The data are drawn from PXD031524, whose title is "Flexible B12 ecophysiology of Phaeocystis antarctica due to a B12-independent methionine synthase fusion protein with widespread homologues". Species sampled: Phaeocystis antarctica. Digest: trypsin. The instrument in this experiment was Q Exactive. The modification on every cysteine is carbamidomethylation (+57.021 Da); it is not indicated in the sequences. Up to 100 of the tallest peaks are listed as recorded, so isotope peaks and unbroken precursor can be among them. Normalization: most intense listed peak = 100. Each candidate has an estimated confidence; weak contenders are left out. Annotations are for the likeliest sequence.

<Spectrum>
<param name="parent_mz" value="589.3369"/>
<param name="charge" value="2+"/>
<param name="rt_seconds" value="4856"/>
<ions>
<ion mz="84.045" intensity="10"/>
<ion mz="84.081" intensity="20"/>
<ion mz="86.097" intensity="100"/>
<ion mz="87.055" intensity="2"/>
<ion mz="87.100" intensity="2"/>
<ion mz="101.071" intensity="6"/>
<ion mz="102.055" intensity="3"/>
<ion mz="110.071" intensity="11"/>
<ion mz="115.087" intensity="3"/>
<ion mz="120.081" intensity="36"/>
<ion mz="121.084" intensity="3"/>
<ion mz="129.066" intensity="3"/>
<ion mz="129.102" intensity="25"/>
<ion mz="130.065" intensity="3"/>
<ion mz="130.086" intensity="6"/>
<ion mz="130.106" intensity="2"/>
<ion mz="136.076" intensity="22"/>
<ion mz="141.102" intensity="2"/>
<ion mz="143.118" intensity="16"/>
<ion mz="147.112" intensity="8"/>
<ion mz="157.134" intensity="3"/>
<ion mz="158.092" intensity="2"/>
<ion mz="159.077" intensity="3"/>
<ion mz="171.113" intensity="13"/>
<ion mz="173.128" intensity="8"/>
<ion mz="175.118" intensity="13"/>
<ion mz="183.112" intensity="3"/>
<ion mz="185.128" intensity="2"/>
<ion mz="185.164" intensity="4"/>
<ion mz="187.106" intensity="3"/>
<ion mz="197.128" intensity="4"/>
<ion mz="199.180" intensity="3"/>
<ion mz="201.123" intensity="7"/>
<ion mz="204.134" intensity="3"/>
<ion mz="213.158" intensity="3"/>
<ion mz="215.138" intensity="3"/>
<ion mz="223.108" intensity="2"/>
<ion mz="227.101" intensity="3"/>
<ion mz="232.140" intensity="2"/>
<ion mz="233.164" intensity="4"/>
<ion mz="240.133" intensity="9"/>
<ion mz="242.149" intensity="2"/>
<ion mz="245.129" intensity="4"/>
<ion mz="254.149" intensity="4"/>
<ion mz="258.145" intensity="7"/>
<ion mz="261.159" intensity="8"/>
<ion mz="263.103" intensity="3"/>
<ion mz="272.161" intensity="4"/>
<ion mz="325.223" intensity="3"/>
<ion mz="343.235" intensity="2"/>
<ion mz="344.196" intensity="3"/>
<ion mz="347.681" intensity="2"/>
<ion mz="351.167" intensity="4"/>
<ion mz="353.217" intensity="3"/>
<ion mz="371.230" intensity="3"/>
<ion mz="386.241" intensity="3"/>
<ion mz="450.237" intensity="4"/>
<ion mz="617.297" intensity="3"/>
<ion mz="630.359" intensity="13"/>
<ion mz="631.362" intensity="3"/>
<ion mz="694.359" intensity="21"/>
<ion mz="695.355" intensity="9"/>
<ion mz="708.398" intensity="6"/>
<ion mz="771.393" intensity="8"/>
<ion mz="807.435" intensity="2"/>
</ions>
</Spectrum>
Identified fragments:
y1 +K	147.112
y2 +G	204.134
y3 +M(ox)	351.167
y4 +V	450.237
y6 +PF	694.359
y6++	347.681
y7 +L	807.435
b2 +VA	171.113
b3 +S	258.145
b4 +L	371.230
y1-H2O	129.102
y1-NH3	130.086
y2-NH3	187.106
y4-CH4SO	386.241
y6-CH4SO	630.359
b3-H2O	240.133
b4-H2O	353.217
a2	143.118
a4	343.235
int AS	159.077
int SL-CO	173.128
int SL-H2O	183.112
int SL	201.123
int PF	245.129
int ASL-H2O	254.149
int ASL	272.161
int PFV	344.196
imm(K-NH3)	84.081
imm(L/I)	86.097
imm(F)	120.081
imm(L/I) 13C	87.100
imm(F) 13C	121.084
y1-H2O 13C	130.106
y6-CH4SO 13C	631.362
y6 13C	695.355
Interpretation: VASLLPFVM(ox)GK
Confidence in the match: very strong, 99%
Modifications: oxidation on M9 | Calculated mass: 1176.6577 Da | Intensity explained: 71% | Backbone bonds with an ion: 8 of 10 | Protein match: Ribosomal protein S18 (rps18, G9FI51) | Observed mass: 1176.659 Da